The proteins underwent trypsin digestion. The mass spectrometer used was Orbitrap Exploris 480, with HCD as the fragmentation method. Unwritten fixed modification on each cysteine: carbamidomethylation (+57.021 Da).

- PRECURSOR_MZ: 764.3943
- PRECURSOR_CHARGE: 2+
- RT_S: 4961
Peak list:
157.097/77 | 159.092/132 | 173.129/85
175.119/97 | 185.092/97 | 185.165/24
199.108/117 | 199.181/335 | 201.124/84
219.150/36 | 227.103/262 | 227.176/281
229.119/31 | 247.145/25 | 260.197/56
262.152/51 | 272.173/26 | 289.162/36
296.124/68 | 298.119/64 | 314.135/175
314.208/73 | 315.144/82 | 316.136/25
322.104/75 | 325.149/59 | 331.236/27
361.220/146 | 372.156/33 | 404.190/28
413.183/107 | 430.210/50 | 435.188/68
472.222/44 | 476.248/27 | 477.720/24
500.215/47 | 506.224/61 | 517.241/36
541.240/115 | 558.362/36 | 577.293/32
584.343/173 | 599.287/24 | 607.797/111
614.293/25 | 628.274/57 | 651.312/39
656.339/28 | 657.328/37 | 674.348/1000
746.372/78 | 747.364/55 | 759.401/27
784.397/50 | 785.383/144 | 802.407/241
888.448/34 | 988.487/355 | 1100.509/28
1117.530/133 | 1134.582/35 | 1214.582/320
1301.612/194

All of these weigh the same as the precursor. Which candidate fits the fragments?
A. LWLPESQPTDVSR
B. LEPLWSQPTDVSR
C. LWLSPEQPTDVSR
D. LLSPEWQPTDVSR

(D)
Matching the b and y ions to the spectrum gives 7 for A, 7 for B, 7 for C and 15 for D.

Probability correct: 99%
Labelled peaks: 175.119 is y(1), 262.152 is y(2), 361.220 is y(3), 476.248 is y(4), 577.293 is y(5), 674.348 is y(6), 802.407 is y(7), 988.487 is y(8), 1117.530 is y(9), 1214.582 is y(10), 607.797 is y(10)²⁺, 1301.612 is y(11), 651.312 is y(11)²⁺, 227.176 is b(2), 314.208 is b(3), 656.339 is y(6)-H2O, 657.328 is y(6)-NH3, 784.397 is y(7)-H2O, 785.383 is y(7)-NH3, 1100.509 is y(9)-NH3, 599.287 is y(10)-NH3²⁺, 199.181 is a(2), 157.097 is int SP-CO, 173.129 is int LS-CO, 185.092 is int SP, 199.108 is int PT, 201.124 is int LS, 227.103 is int PE, 296.124 is int SPE-H2O, 314.135 is int SPE, 315.144 is int WQ, 413.183 is int PEW, 500.215 is int SPEW, 541.240 is int PEWQ, 159.092 is Imm-W